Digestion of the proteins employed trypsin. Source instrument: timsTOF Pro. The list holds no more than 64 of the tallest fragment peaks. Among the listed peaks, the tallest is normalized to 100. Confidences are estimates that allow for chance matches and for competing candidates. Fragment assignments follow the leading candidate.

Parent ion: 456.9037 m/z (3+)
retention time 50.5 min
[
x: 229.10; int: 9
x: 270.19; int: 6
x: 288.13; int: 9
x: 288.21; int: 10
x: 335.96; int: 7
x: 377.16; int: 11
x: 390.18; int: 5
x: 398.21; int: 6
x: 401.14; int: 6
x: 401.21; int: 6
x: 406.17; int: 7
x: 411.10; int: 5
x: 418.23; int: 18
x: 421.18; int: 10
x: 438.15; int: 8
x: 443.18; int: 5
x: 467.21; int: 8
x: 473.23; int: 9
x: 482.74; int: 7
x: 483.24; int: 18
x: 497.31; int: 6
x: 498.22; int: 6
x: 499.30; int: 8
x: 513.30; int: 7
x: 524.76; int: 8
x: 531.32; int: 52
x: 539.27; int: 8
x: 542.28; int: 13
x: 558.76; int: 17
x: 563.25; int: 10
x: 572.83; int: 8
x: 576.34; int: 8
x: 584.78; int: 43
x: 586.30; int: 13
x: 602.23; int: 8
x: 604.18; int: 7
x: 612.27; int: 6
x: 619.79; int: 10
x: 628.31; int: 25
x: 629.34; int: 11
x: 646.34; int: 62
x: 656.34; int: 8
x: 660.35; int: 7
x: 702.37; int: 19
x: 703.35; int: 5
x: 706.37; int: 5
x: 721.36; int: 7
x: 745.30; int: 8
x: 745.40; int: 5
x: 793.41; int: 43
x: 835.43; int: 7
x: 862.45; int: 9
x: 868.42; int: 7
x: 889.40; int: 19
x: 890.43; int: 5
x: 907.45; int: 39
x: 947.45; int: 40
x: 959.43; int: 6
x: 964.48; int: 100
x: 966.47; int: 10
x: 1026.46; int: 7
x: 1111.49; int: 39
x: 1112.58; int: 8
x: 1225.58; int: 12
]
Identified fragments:
* 646.34 = y5
* 531.32 = y4
* 793.41 = y6
* 584.78 = y10(2+)
* 947.45 = y8-17
* 907.45 = y7
* 418.23 = y3
* 619.79 = y11-17(2+)
* 513.30 = y4-18
* 482.74 = y8(2+)
* 270.19 = internal-LR
* 401.21 = y3-17
* 890.43 = y7-17
Leading candidate: LSGFGNFDLRDK
Confidence: 99%
Next best: none in contention
Modified residues: none; Intensity explained: 37%; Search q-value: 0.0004; Order not fixed by the main ion series: L1-S2, G3-F4, R10-K12